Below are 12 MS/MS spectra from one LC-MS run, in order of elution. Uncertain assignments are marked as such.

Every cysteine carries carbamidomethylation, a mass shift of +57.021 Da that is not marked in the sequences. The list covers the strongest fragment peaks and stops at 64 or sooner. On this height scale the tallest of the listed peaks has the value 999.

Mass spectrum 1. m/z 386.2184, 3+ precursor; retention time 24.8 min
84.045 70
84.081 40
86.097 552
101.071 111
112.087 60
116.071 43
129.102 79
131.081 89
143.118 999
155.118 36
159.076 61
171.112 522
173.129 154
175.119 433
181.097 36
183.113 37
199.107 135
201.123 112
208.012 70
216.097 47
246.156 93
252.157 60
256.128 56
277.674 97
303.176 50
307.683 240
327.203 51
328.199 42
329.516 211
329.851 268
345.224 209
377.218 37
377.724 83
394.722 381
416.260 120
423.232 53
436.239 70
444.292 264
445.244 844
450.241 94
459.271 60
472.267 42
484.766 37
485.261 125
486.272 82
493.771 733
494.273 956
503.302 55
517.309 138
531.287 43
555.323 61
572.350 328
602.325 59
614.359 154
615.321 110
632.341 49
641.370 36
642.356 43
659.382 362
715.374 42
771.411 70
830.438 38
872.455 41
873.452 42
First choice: AVPTGVEATRR
Confidence in the match: high, 99%
Precursor mass error: -2.3 ppm | Order taken from the database: A1-V2, G5-V6, A8-R10
Fragment annotation:
84.045 70 E-H2O immonium
84.081 40 unknown
86.097 552 unknown
101.071 111 unknown
112.087 60 R-NH3 immonium
116.071 43 unknown
129.102 79 unknown
131.081 89 internal-TG-CO
143.118 999 a(2)+
155.118 36 unknown
159.076 61 internal-TG
171.112 522 b(2)+
173.129 154 unknown
175.119 433 y(1)+
181.097 36 internal-PT-H2O
183.113 37 unknown
199.107 135 internal-PT
201.123 112 unknown
208.012 70 unknown
216.097 47 unknown
246.156 93 unknown
252.157 60 y(4)++
256.128 56 internal-PTG
277.674 97 unknown
303.176 50 unknown
307.683 240 unknown
327.203 51 unknown
328.199 42 unknown
329.516 211 y(9)+++
329.851 268 unknown
345.224 209 unknown
377.218 37 unknown
377.724 83 unknown
394.722 381 y(7)++
416.260 120 unknown
423.232 53 unknown
436.239 70 y(8)-H2O++
444.292 264 unknown
445.244 844 y(8)++
450.241 94 unknown
459.271 60 unknown
472.267 42 unknown
484.766 37 y(9)-H2O++
485.261 125 y(9)-NH3++
486.272 82 unknown
493.771 733 y(9)++
494.273 956 unknown
503.302 55 y(4)+
517.309 138 unknown
531.287 43 unknown
555.323 61 unknown
572.350 328 unknown
602.325 59 unknown
614.359 154 unknown
615.321 110 y(5)-NH3+
632.341 49 y(5)+
641.370 36 unknown
642.356 43 unknown
659.382 362 unknown
715.374 42 unknown
771.411 70 y(7)-NH3+
830.438 38 unknown
872.455 41 y(8)-NH3+
873.452 42 y(8)-NH3+ isotope

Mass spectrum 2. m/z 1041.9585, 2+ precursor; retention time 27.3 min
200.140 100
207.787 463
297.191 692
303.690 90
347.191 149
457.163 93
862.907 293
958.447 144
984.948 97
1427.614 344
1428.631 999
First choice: DDEPAKPAEGDAPAADADAEK
Confidence in the match: low, 60%
Fragment annotation:
200.140 100 unknown
207.787 463 unknown
297.191 692 internal-PAK
303.690 90 unknown
347.191 149 y(3)+
457.163 93 b(4)+
862.907 293 unknown
958.447 144 y(10)+
984.948 97 unknown
1427.614 344 y(15)+
1428.631 999 unknown

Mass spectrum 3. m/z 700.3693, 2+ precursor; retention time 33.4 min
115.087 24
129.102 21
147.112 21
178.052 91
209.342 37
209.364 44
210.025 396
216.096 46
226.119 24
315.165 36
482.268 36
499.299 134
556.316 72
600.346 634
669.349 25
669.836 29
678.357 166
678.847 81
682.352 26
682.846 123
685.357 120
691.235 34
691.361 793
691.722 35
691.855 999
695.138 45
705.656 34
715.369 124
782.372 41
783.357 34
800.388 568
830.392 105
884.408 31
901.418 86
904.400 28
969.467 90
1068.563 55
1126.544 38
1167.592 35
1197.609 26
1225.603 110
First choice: QSVVRDDTPQVR
Confidence in the match: high, 99%
Precursor mass error: +1.8 ppm | Order taken from the database: Q1-S2, V4-R5, P9-Q10
Fragment annotation:
115.087 24 unknown
129.102 21 unknown
147.112 21 unknown
178.052 91 unknown
209.342 37 unknown
209.364 44 unknown
210.025 396 unknown
216.096 46 b(2)+
226.119 24 internal-PQ
315.165 36 b(3)+
482.268 36 y(4)-NH3+
499.299 134 y(4)+
556.316 72 unknown
600.346 634 y(5)+
669.349 25 unknown
669.836 29 unknown
678.357 166 unknown
678.847 81 unknown
682.352 26 unknown
682.846 123 unknown
685.357 120 b(6)+
691.235 34 unknown
691.361 793 prec-H2O++
691.722 35 unknown
691.855 999 prec-NH3++
695.138 45 unknown
705.656 34 unknown
715.369 124 y(6)+
782.372 41 b(7)-H2O+
783.357 34 b(7)-NH3+
800.388 568 b(7)+
830.392 105 y(7)+
884.408 31 b(8)-NH3+
901.418 86 b(8)+
904.400 28 unknown
969.467 90 y(8)-NH3+
1068.563 55 unknown
1126.544 38 b(10)+
1167.592 35 y(10)-NH3+
1197.609 26 a(11)+
1225.603 110 b(11)+

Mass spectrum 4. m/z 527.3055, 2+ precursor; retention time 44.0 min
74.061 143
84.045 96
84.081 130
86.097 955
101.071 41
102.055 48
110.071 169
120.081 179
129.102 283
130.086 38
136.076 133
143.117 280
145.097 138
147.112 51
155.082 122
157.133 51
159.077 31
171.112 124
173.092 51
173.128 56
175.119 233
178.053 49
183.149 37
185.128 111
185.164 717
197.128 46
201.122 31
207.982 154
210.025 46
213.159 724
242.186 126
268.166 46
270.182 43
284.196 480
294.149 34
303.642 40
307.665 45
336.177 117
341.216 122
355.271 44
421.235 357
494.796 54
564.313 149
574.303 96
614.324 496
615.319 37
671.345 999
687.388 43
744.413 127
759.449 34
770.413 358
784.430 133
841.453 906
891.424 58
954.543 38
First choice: LVAGEAPAAVR
Confidence in the match: fairly high, 85%
Precursor mass error: -1.3 ppm | Order taken from the database: L1-V2, E5-V10
Fragment annotation:
74.061 143 unknown
84.045 96 E-H2O immonium
84.081 130 unknown
86.097 955 L/I immonium
101.071 41 unknown
102.055 48 E immonium
110.071 169 unknown
120.081 179 unknown
129.102 283 unknown
130.086 38 unknown
136.076 133 unknown
143.117 280 internal-VA-CO
145.097 138 unknown
147.112 51 unknown
155.082 122 unknown
157.133 51 unknown
159.077 31 unknown
171.112 124 internal-VA
173.092 51 unknown
173.128 56 unknown
175.119 233 y(1)+
178.053 49 unknown
183.149 37 unknown
185.128 111 unknown
185.164 717 a(2)+
197.128 46 unknown
201.122 31 unknown
207.982 154 unknown
210.025 46 unknown
213.159 724 b(2)+
242.186 126 unknown
268.166 46 unknown
270.182 43 unknown
284.196 480 b(3)+
294.149 34 unknown
303.642 40 unknown
307.665 45 unknown
336.177 117 unknown
341.216 122 b(4)+
355.271 44 unknown
421.235 357 y(9)++
494.796 54 unknown
564.313 149 unknown
574.303 96 unknown
614.324 496 unknown
615.319 37 unknown
671.345 999 unknown
687.388 43 unknown
744.413 127 unknown
759.449 34 unknown
770.413 358 y(8)+
784.430 133 unknown
841.453 906 y(9)+
891.424 58 unknown
954.543 38 unknown

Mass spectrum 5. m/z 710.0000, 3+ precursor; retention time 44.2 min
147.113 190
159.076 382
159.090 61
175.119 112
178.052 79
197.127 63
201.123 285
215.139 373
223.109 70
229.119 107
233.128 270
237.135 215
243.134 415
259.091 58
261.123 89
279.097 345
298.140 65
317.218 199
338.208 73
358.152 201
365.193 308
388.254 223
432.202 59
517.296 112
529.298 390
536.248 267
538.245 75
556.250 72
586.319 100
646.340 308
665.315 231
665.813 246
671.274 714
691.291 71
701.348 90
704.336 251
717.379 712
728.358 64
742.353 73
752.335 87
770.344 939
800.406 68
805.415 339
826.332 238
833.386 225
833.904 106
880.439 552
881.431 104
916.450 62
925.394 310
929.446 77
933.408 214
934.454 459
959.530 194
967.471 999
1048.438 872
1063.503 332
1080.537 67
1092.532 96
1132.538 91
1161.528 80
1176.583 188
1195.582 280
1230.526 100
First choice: HGYPTDVYDISYAEEAGIK
Confidence in the match: high, 99%
Precursor mass error: -0.7 ppm | Order taken from the database: H1-Y3, P4-T5, G17-I18
Fragment annotation:
147.113 190 y(1)+
159.076 382 unknown
159.090 61 unknown
175.119 112 unknown
178.052 79 unknown
197.127 63 unknown
201.123 285 internal-IS
215.139 373 unknown
223.109 70 unknown
229.119 107 internal-DI
233.128 270 internal-YP-CO
237.135 215 unknown
243.134 415 unknown
259.091 58 internal-EE
261.123 89 internal-YP
279.097 345 internal-YD
298.140 65 unknown
317.218 199 y(3)+
338.208 73 unknown
358.152 201 b(3)+
365.193 308 unknown
388.254 223 y(4)+
432.202 59 unknown
517.296 112 y(5)+
529.298 390 unknown
536.248 267 unknown
538.245 75 b(5)-H2O+
556.250 72 b(5)+
586.319 100 unknown
646.340 308 y(6)+
665.315 231 unknown
665.813 246 unknown
671.274 714 b(6)+
691.291 71 internal-PTDVYD
701.348 90 unknown
704.336 251 unknown
717.379 712 y(7)+
728.358 64 unknown
742.353 73 a(7)+
752.335 87 b(7)-H2O+
770.344 939 b(7)+
800.406 68 unknown
805.415 339 unknown
826.332 238 unknown
833.386 225 unknown
833.904 106 unknown
880.439 552 y(8)+
881.431 104 unknown
916.450 62 unknown
925.394 310 unknown
929.446 77 unknown
933.408 214 b(8)+
934.454 459 unknown
959.530 194 unknown
967.471 999 y(9)+
1048.438 872 b(9)+
1063.503 332 unknown
1080.537 67 unknown
1092.532 96 unknown
1132.538 91 unknown
1161.528 80 b(10)+
1176.583 188 unknown
1195.582 280 y(11)+
1230.526 100 b(11)-H2O+

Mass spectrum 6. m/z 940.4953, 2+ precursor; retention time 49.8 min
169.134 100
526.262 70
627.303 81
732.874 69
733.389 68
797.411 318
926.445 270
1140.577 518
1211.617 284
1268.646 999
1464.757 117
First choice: LASSGPVGATLEGLTSTYR
Confidence in the match: fairly high, 90%
Precursor mass error: +3.9 ppm | Order taken from the database: L1-G5, P6-V7, A9-L11, S16-R19
Fragment annotation:
169.134 100 unknown
526.262 70 y(4)+
627.303 81 y(5)+
732.874 69 y(14)++
733.389 68 unknown
797.411 318 y(7)+
926.445 270 y(8)+
1140.577 518 b(13)+
1211.617 284 y(11)+
1268.646 999 y(12)+
1464.757 117 y(14)+

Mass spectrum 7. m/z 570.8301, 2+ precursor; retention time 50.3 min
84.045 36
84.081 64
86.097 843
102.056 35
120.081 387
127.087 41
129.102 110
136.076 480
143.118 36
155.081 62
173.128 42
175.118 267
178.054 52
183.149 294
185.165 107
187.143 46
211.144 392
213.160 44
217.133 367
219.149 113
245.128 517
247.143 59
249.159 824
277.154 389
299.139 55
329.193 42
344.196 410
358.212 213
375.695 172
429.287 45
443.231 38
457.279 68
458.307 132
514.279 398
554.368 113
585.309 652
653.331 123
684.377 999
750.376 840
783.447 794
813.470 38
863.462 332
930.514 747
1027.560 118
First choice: LPFVVAANGPR
Confidence in the match: high, 99%
Precursor mass error: +0.5 ppm | Order taken from the database: G9-P10
Fragment annotation:
84.045 36 unknown
84.081 64 unknown
86.097 843 L/I immonium
102.056 35 unknown
120.081 387 F immonium
127.087 41 internal-GP-CO
129.102 110 unknown
136.076 480 unknown
143.118 36 unknown
155.081 62 internal-GP
173.128 42 unknown
175.118 267 y(1)+
178.054 52 unknown
183.149 294 a(2)+
185.165 107 unknown
187.143 46 unknown
211.144 392 b(2)+
213.160 44 unknown
217.133 367 internal-PF-CO
219.149 113 internal-FV-CO
245.128 517 internal-PF
247.143 59 internal-FV
249.159 824 unknown
277.154 389 unknown
299.139 55 unknown
329.193 42 y(3)+
344.196 410 internal-PFV
358.212 213 b(3)+
375.695 172 unknown
429.287 45 a(4)+
443.231 38 y(4)+
457.279 68 b(4)+
458.307 132 unknown
514.279 398 unknown
554.368 113 unknown
585.309 652 y(6)+
653.331 123 unknown
684.377 999 y(7)+
750.376 840 unknown
783.447 794 y(8)+
813.470 38 unknown
863.462 332 unknown
930.514 747 y(9)+
1027.560 118 y(10)+

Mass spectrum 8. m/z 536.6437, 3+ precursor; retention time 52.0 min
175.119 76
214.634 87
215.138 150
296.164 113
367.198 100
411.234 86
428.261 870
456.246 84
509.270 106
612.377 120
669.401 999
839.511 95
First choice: ELAAAALEGIGAIPGVR
Confidence in the match: fairly high, 90%
Precursor mass error: +3.1 ppm | Order taken from the database: E1-A5, A6-E8, G9-I10, A12-I13, P14-V16
Fragment annotation:
175.119 76 y(1)+
214.634 87 y(4)++
215.138 150 a(2)+
296.164 113 b(3)-H2O+
367.198 100 b(4)-H2O+
411.234 86 y(4)-NH3+
428.261 870 y(4)+
456.246 84 b(5)+
509.270 106 b(6)-H2O+
612.377 120 y(6)+
669.401 999 y(7)+
839.511 95 y(9)+

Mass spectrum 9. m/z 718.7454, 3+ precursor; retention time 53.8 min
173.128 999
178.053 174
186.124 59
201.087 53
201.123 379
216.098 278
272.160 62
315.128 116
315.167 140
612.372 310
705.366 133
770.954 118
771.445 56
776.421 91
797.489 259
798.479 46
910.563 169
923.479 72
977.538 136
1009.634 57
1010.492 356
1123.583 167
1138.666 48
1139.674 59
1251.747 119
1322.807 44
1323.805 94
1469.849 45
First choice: TVAENVAFALEVIGKPGPTIK
Confidence in the match: high, 99%
Precursor mass error: +2.2 ppm | Order taken from the database: T1-V2, E4-V6, G14-K15, P16-K21
Fragment annotation:
173.128 999 a(2)+
178.053 174 unknown
186.124 59 internal-GK
201.087 53 internal-AE
201.123 379 b(2)+
216.098 278 unknown
272.160 62 b(3)+
315.128 116 internal-AEN
315.167 140 unknown
612.372 310 y(6)+
705.366 133 unknown
770.954 118 y(15)++
771.445 56 unknown
776.421 91 unknown
797.489 259 y(8)+
798.479 46 unknown
910.563 169 y(9)+
923.479 72 unknown
977.538 136 y(19)++
1009.634 57 y(10)+
1010.492 356 unknown
1123.583 167 unknown
1138.666 48 y(11)+
1139.674 59 y(11)+ isotope
1251.747 119 y(12)+
1322.807 44 y(13)+
1323.805 94 unknown
1469.849 45 y(14)+

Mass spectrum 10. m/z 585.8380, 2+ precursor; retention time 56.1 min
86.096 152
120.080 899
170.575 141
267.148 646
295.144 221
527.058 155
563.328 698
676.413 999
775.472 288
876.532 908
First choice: FFTVLFALGR
Confidence in the match: fairly high, 90%
Precursor mass error: +1.5 ppm | Order taken from the database: F6-R10
Fragment annotation:
86.096 152 L/I immonium
120.080 899 F immonium
170.575 141 unknown
267.148 646 a(2)+
295.144 221 b(2)+
527.058 155 unknown
563.328 698 y(5)+
676.413 999 y(6)+
775.472 288 y(7)+
876.532 908 y(8)+

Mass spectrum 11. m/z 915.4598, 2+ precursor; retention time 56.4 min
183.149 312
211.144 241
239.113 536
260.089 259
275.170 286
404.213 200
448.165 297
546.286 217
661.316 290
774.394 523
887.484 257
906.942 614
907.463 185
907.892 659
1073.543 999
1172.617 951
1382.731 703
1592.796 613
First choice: TSGDSPIVDALIDAAEAGK
Confidence in the match: high, 99%
Precursor mass error: -0.2 ppm | Order taken from the database: T1-S5, P6-I7, D9-A10, A17-K19
Fragment annotation:
183.149 312 internal-PI-CO
211.144 241 internal-PI
239.113 536 unknown
260.089 259 internal-SGD
275.170 286 y(3)+
404.213 200 y(4)+
448.165 297 b(5)+
546.286 217 y(6)+
661.316 290 y(7)+
774.394 523 y(8)+
887.484 257 y(9)+
906.942 614 prec-NH3++
907.463 185 unknown
907.892 659 unknown
1073.543 999 y(11)+
1172.617 951 y(12)+
1382.731 703 y(14)+
1592.796 613 unknown

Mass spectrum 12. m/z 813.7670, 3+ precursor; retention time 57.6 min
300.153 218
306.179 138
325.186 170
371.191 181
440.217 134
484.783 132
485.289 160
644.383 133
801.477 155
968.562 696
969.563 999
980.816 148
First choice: IADLAPGAVDGWAAYPAGVAWVLR
Confidence in the match: low, 60%
Fragment annotation:
300.153 218 b(3)+
306.179 138 unknown
325.186 170 internal-PGAV
371.191 181 internal-ADLA
440.217 134 internal-PGAVD
484.783 132 y(9)++
485.289 160 y(9)++ isotope
644.383 133 y(5)+
801.477 155 unknown
968.562 696 y(9)+
969.563 999 unknown
980.816 148 unknown

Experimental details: This sample is of Amycolatopsis mediterranei S699 origin. Experimental condition: material: cells. enzyme=trypsin. What were the spectra measured on? Q Exactive.